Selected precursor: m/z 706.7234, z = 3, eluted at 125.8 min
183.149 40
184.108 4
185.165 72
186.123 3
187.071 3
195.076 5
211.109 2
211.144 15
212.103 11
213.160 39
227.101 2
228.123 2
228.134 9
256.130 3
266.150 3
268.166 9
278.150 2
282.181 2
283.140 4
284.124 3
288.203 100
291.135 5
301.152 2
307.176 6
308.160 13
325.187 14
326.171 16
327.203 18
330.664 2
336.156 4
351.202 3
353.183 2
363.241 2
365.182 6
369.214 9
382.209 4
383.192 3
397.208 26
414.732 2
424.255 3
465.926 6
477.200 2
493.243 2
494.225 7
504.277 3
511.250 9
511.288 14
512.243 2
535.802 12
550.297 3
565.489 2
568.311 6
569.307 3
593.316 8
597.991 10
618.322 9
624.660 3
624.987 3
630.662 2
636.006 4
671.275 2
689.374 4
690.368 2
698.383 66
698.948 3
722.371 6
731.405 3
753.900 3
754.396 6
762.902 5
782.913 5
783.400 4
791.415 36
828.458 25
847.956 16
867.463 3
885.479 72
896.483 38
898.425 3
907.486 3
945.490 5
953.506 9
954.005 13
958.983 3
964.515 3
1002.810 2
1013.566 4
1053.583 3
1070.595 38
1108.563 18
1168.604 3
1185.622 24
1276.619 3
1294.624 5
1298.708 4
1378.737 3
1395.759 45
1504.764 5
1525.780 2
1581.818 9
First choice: VINPLGEPIDGKGPINTDIR [0.99]
Mods: none
Bond coverage: 16 of 19
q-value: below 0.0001
Protein: ATP synthase subunit alpha (atpA, Q8KAW8)
Measured neutral mass: 2117.148 Da
Residues whose order the peaks leave open: V1-I2, T17-D18, I19-R20
Labelled peaks: 183.149 is internal PL-CO | 184.108 is internal NP-CO | 185.165 is a_2+ | 186.123 is internal GK | 187.071 is internal GE | 211.144 is internal PL | 212.103 is internal NP | 213.160 is b_2+ | 227.101 is internal EP | 228.134 is internal IN | 268.166 is internal PLG | 284.124 is internal GEP | 288.203 is y_2+ | 301.152 is y_5-NH3++ | 325.187 is internal INP | 326.171 is internal PID | 327.203 is b_3+ | 382.209 is internal NPLG | 383.192 is internal PIDG | 397.208 is internal PLGE | 414.732 is y_7++ | 424.255 is b_4+ | 504.277 is y_4+ | 511.288 is internal PIDGK | 535.802 is y_10++ | 568.311 is internal PIDGKG | 593.316 is y_11++ | 597.991 is y_17+++ | 618.322 is y_5+ | 636.006 is y_18+++ | 689.374 is y_13-H2O++ | 698.383 is y_13++ | 731.405 is y_6+ | 753.900 is y_14-H2O++ | 754.396 is y_14-NH3++ | 762.902 is y_14++ | 791.415 is y_15++ | 828.458 is y_7+ | 847.956 is y_16++ | 867.463 is y_8-H2O+ | 885.479 is y_8+ | 896.483 is y_17++ | 953.506 is y_18++ | 954.005 is y_18++ M+1 | 1013.566 is y_9+ | 1070.595 is y_10+ | 1168.604 is y_11-NH3+ | 1185.622 is y_11+ | 1298.708 is y_12+ | 1378.737 is y_13-NH3+ | 1395.759 is y_13+ | 1581.818 is y_15+

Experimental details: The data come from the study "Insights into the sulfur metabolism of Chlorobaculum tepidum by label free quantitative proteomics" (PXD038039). Material from Chlorobaculum tepidum TLS was analysed. The digestion used trypsin. Fragmentation = HCD.